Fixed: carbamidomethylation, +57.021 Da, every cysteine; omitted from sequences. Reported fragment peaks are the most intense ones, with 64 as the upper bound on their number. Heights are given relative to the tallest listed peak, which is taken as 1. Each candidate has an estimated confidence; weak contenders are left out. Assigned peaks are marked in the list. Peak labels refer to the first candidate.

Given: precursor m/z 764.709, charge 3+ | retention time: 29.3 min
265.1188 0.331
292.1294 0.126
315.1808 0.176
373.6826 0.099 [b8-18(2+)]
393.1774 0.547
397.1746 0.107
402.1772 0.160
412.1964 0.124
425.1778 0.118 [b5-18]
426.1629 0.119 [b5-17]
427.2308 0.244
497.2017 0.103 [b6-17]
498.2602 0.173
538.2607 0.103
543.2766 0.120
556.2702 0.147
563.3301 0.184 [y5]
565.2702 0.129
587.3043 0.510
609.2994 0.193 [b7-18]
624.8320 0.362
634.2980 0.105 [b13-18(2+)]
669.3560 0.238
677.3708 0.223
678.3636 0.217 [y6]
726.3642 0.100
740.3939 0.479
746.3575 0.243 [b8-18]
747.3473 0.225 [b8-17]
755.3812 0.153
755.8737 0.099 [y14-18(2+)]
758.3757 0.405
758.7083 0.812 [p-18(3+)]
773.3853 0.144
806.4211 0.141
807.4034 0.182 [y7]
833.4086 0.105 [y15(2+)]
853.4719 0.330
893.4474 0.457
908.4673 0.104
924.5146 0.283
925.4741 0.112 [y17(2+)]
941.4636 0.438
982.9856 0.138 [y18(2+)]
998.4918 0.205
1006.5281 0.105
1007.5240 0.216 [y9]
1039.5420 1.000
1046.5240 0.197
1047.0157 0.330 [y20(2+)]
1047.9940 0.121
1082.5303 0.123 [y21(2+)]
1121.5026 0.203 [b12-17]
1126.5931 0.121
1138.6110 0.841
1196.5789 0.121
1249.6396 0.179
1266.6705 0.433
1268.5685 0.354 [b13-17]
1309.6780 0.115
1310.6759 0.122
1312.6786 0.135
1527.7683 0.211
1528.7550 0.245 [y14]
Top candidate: QAGADAIHPGYGFLSEN(deam)AAFVR, less likely

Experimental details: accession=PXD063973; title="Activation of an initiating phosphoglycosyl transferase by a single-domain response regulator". organism=Myxococcus xanthus DK 1622. Sample conditions: strain: DK1622 background; material: cells. Digestion was done with trypsin. Mass spectrometer Orbitrap Exploris 480, fragmentation HCD.